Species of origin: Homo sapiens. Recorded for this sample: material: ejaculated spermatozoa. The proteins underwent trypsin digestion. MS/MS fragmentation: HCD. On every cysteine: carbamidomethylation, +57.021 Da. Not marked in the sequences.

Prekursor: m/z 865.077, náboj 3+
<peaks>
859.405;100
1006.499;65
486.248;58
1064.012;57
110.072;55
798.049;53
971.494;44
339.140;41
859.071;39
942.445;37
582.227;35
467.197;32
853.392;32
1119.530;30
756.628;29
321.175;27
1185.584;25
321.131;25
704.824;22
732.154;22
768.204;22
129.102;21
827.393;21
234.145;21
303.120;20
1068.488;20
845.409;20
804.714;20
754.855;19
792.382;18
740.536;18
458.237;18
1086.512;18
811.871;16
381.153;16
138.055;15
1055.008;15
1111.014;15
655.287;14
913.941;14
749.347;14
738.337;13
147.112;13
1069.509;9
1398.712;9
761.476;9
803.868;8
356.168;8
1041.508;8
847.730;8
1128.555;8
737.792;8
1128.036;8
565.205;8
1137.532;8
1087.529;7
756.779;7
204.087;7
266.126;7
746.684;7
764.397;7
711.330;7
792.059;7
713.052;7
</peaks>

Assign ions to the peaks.
ion	m/z
immonium H	110.072
y1-H2O	129.102
y1	147.112
y2	234.145
internal HQ	266.126
b3-H2O	321.131
y3	321.175
b3	339.140
internal HQN(+0.98)	381.153
y4	458.237
b4	467.197
y8(2+)	486.248
b5-NH3	565.205
b5	582.227
b11(2+)	655.287
b12(2+)	704.824
y20(3+)	798.049
b14(2+)	811.871
y14(2+)	845.409
p-H2O(3+)	859.071
p-NH3(3+)	859.405
y15(2+)	913.941
y16(2+)	942.445
y8	971.494
y17(2+)	1006.499
y18-H2O(2+)	1055.008
y18(2+)	1064.012
b18(2+)	1068.488
y9	1086.512
y19-NH3(2+)	1119.530
y19(2+)	1128.036
y10	1185.584
y12	1398.712

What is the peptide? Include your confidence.
#1 NSHQN(+0.98)KGHYQNVVDVREEHSSK - 99%